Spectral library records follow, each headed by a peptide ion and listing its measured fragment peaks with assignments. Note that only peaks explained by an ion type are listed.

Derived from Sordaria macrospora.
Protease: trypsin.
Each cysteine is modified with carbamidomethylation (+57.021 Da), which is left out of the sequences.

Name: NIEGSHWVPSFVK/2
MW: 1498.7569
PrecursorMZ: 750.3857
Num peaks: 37
110.070 6 Imm-H
120.081 22 Imm-F
129.102 35 y_1-H2O
130.086 20 y_1-NH3
147.113 36 y_1
200.139 77 a_2
228.134 23 b_2
246.181 21 y_2
314.149 5 internal PSF-H2O
332.159 9 internal PSF
357.176 11 b_3
393.250 8 y_3
431.229 11 internal VPSF
480.277 6 y_4
559.323 5 y_5-H2O
572.298 5 y_10++
577.334 100 y_5
610.296 6 a_6
620.279 11 b_6-H2O
627.816 9 y_11-H2O++
636.821 11 y_11++
638.286 16 b_6
676.402 28 y_6
796.371 12 a_7
824.368 38 b_7
862.487 30 y_7
905.420 4 b_8-H2O
923.435 81 b_8
999.547 21 y_8
1086.566 5 y_9
1089.499 10 b_10-H2O
1107.514 12 b_10
1143.596 27 y_10
1236.567 8 b_11-H2O
1254.597 25 b_11
1272.637 42 y_11
1353.641 11 b_12
Match confidence: 99%